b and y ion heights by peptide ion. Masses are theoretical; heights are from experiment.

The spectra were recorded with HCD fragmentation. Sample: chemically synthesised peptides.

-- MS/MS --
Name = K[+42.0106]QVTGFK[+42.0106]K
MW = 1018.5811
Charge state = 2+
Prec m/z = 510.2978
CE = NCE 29
mz         Abundance  Annotation
873.48     0.03       b(7)
849.48     0.18       y(7)
721.42     1.00       y(6)
703.38     0.07       b(6)
622.36     0.60       y(5)
521.31     0.24       y(4)
499.29     0.04       b(4)
464.29     0.04       y(3)
398.24     0.19       b(3)
317.22     0.18       y(2)
299.17     0.65       b(2)
147.11     0.12       y(1)

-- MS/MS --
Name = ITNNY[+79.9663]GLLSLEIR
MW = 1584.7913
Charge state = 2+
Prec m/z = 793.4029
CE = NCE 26
mz         Abundance  Annotation
1472.71    0.01       y(12)
1411.69    0.01       b(12)
1371.67    0.14       y(11)
1298.60    0.03       b(11)
1257.62    0.27       y(10)
1169.56    0.01       b(10)
1143.58    0.26       y(9)
1056.48    0.03       b(9)
969.44     0.12       b(8)
900.55     0.68       y(8)
856.36     0.15       b(7)
843.53     0.12       y(7)
743.28     0.09       b(6)
736.86     0.49       y(12)^2+
730.45     0.62       y(6)
629.32     0.10       y(10)^2+
617.36     1.00       y(5)
530.33     0.24       y(4)
443.22     0.07       b(4)
417.25     0.28       y(3)
329.18     0.04       b(3)
288.20     0.25       y(2)
215.14     0.12       b(2)
175.12     0.17       y(1)

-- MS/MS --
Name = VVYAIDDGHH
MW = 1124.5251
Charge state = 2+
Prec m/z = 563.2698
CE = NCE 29
mz         Abundance  Annotation
1026.46    0.04       y(9)
927.40     1.00       y(8)
764.33     0.52       y(7)
693.30     0.55       y(6)
580.21     0.44       y(5)
546.33     0.01       b(5)
513.74     0.07       y(9)^2+
465.18     0.16       y(4)
464.20     0.46       y(8)^2+
433.24     0.16       b(4)
382.67     0.04       y(7)^2+
362.21     0.27       b(3)
350.16     0.14       y(3)
347.15     0.08       y(6)^2+
293.14     0.05       y(2)
199.14     0.79       b(2)
156.08     0.17       y(1)

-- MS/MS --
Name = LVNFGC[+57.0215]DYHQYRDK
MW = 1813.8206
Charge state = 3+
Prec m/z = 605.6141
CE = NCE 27
mz         Abundance  Annotation
1341.56    0.02       y(10)
1009.48    0.03       y(7)
851.38     0.14       y(13)^2+
846.42     0.03       y(6)
801.84     1.00       y(12)^2+
744.82     0.24       y(11)^2+
709.36     0.04       y(5)
671.29     0.28       y(10)^2+
642.77     0.03       y(9)^2+
581.30     0.03       y(4)
505.25     0.04       y(7)^2+
418.24     0.02       y(3)
327.20     0.07       b(3)
213.16     0.20       b(2)
147.11     0.02       y(1)

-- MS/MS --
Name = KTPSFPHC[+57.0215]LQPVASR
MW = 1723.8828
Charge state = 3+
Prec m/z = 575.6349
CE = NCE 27
mz         Abundance  Annotation
1164.59    0.05       y(10)
1067.54    0.01       y(9)
930.48     0.06       y(8)
798.90     0.22       y(14)^2+
795.41     0.01       b(7)
770.45     0.07       y(7)
748.38     1.00       y(13)^2+
699.85     0.05       y(12)^2+
658.36     0.02       b(6)
657.37     0.08       y(6)
656.33     0.06       y(11)^2+
598.80     0.08       b(10)^2+
582.80     0.22       y(10)^2+
561.30     0.03       b(5)
534.77     0.04       b(9)^2+
534.27     0.05       y(9)^2+
529.31     0.29       y(5)
478.23     0.05       b(8)^2+
465.74     0.01       y(8)^2+
398.21     0.02       b(7)^2+
333.19     0.02       y(3)
265.16     0.04       y(5)^2+
230.15     0.12       b(2)
175.12     0.02       y(1)

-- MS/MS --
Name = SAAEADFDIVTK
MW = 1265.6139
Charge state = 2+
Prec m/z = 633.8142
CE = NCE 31
mz         Abundance  Annotation
1108.55    0.36       y(10)
1037.52    0.42       y(9)
908.47     0.93       y(8)
837.44     0.56       y(7)
722.41     0.30       y(6)
575.34     0.20       y(5)
554.78     0.03       y(10)^2+
519.26     0.02       y(9)^2+
460.31     0.19       y(4)
430.19     0.04       b(5)
359.16     0.21       b(4)
347.23     0.35       y(3)
248.16     0.33       y(2)
230.11     0.67       b(3)
159.08     1.00       b(2)
147.11     0.33       y(1)

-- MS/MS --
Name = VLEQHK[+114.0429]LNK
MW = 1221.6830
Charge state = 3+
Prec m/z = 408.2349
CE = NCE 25
mz         Abundance  Annotation
881.50     0.03       y(6)
753.44     0.08       y(5)
616.38     0.06       y(4)
562.31     1.00       y(8)^2+
505.77     0.43       y(7)^2+
441.25     0.06       y(6)^2+
377.22     0.05       y(5)^2+
374.24     0.04       y(3)
261.16     0.06       y(2)
213.16     0.09       b(2)
147.11     0.04       y(1)